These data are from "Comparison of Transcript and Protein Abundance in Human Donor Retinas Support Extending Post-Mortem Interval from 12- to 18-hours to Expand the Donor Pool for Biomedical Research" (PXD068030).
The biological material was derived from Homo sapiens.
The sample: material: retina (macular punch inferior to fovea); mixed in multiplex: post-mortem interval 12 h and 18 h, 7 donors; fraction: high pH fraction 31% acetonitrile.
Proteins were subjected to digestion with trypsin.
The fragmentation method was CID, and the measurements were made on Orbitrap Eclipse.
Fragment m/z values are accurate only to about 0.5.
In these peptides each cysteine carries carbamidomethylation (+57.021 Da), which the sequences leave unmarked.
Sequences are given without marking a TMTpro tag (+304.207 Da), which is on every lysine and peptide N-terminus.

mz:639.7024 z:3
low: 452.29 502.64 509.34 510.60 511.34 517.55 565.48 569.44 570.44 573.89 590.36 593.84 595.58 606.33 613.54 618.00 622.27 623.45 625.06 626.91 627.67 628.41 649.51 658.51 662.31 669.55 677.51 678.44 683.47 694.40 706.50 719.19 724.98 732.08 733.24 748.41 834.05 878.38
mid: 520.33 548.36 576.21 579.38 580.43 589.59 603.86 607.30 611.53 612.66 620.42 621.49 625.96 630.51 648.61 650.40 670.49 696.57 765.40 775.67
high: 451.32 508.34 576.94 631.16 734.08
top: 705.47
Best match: TEGGVSGFISGLGK 99%
Modified residues: only the fixed ones
Molecular formula: C73[13C]14H143N17[15N]4O26
Calculated monoisotopic mass: 1916.0864 Da
Source protein: Intermembrane lipid transfer protein VPS13D (VPS13D, Q5THJ4)
Residues: 4174-4187
Species: Homo sapiens
Observed mass: 1916.085 Da
Identified fragments:
ion	m/z
b12(2+)	705.47
y2	508.34
y1	451.32
b13(2+)	734.08
b9(2+)	576.94
b10(2+)	620.42
b8(2+)	520.33
y5	765.40
y4	678.44
y1 M+1	452.29
y2 M+1	509.34